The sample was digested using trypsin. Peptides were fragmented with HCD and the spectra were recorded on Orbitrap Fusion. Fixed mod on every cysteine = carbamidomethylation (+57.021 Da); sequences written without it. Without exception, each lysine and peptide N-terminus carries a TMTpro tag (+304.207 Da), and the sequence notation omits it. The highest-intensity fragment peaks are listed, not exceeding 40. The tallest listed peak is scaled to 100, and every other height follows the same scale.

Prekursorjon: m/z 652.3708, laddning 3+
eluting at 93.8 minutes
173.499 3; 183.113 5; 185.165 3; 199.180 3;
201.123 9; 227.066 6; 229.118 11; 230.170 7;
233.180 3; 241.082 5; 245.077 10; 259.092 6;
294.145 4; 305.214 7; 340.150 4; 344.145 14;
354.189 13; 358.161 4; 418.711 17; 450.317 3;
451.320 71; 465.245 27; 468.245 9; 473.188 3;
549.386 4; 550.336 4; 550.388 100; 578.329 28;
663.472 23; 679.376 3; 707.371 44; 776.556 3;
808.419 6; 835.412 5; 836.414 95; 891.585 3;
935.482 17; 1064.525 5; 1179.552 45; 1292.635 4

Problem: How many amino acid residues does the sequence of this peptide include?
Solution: The peptide has 11 residues.

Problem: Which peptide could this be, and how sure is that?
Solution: CLEEVEDLIVK (near certain, 99%)

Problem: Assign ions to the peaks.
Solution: 550.388 [y2]; 836.414 [b4]; 451.320 [y1]; 1179.552 [b7]; 707.371 [b3]; 578.329 [b2]; 465.245 [b1]; 663.472 [y3]; 935.482 [b5]; 344.145 [int(VED)]; 229.118 [int(EV)]; 245.077 [int(ED)]; 201.123 [int(EV-CO)]; 305.214 [whole tag]; 259.092 [int(EE)]; 808.419 [a4]; 227.066 [int(ED-H2O)]; 1064.525 [b6]; 241.082 [int(EE-H2O)]; 358.161 [int(EEV)]; 1292.635 [b8]; 340.150 [int(EEV-H2O)]; 550.336 [a2]; 776.556 [y4]; 679.376 [a3]; 473.188 [int(EVED)]; 891.585 [y5]

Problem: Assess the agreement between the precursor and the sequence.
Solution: theoretical_mz=652.3720; error=-1.9 ppm.